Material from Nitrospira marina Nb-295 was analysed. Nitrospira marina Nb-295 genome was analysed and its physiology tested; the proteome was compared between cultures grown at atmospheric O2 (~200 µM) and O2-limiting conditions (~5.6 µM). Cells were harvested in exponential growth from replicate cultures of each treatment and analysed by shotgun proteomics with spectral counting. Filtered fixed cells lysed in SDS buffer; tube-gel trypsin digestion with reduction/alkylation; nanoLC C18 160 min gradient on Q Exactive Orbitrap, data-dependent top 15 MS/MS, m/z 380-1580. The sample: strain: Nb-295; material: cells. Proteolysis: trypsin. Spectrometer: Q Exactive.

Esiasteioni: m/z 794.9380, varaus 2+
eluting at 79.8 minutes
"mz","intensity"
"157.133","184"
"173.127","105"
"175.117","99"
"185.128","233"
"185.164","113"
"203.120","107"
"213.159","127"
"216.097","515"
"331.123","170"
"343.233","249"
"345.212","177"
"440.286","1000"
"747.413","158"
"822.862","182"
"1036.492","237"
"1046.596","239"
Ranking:
#1 NTDIVHELNLPPVK - high, 90%
PTMs: none; Chemical formula: C71H117N19O22; Theoretical neutral mass: 1587.8621 Da; Precursor mass error: -0.4 ppm; Share of listed intensity explained: 62%; Bonds covered: 5 of 13; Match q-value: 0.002; Source protein: Iron-sulfur cluster assembly scaffold protein IscU (iscU, A0ABM8QL31); Order not fixed by the main ion series: N1-T2, I4-V5, H6-L10, P12-K14
Fragment matches: int. IV-CO (185.164), int. IV (213.159), b2+ (216.097), b3+ (331.123), y3+ (343.233), y4+ (440.286), y9+ (1046.596)